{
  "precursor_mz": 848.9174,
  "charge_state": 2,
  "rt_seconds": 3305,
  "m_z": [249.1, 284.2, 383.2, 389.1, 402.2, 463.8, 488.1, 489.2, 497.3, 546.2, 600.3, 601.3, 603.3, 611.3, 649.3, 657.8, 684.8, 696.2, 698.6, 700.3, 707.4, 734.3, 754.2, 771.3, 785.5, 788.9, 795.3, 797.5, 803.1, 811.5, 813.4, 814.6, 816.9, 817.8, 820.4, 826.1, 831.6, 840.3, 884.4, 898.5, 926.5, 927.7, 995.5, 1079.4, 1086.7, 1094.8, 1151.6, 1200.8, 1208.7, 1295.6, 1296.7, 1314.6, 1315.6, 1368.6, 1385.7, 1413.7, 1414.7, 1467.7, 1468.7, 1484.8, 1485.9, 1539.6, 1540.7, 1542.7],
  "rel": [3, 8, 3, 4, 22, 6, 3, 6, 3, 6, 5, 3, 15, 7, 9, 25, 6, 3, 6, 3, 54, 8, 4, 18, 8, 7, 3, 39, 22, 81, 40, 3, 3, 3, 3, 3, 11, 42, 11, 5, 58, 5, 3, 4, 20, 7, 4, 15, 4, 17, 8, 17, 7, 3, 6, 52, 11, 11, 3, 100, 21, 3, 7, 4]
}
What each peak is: y3 284.2 | y4 383.2 | y5 497.3 | y6 611.3 | y7 771.3 | y8 884.4 | y11 1151.6 | y12 1208.7 | y13 1295.6 | b2 402.2 | b3 489.2 | b4 546.2 | b5 603.3 | b6 700.3 | b7 813.4 | b8 926.5 | b9 1086.7 | b11 1314.6 | b12 1413.7 | b13 1484.8 | b14 2+ 811.5 | y7-NH3 754.2 | b13-NH3 1467.7 | a7 785.5 | a8 898.5 | a12 1385.7 | precursor-H2O 2+ 840.3 | b8 isotope 927.7 | y13 isotope 1296.7 | b11 isotope 1315.6 | b12 isotope 1414.7 | b13-NH3 isotope 1468.7 | b13 isotope 1485.9
Likeliest peptide: (tmt)-GDSGGPLLC(cam)NNVAHG
Match confidence: 99%
Other contenders: none
Elemental formula: C67[13C]4H114N21[15N]O24S; Theoretical neutral mass: 1695.8202 Da; Mass error: +0.1 ppm; Explained intensity: 69%; Bonds covered: 13 of 14; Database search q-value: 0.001; Organism: Homo sapiens; Precursor neutral mass: 1695.820 Da; Specificity: one end was not made by the enzyme; Residues the ladder does not order: G1-D2

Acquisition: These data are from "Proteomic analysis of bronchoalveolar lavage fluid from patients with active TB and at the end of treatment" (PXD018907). The material is from Homo sapiens. The sample: material: bronchoalveolar lavage fluid supernatant; mixed groups: active TB pretreatment and end of treatment in one TMT set; extract: albumin and IgG depleted, C18 StageTip fractionated peptides; fraction: fraction 2. The peptides come from proteins digested with trypsin. The instrument in this experiment was Orbitrap Fusion Lumos; ions were fragmented by CID. The fragment scans are low resolution (about ±0.5 m/z).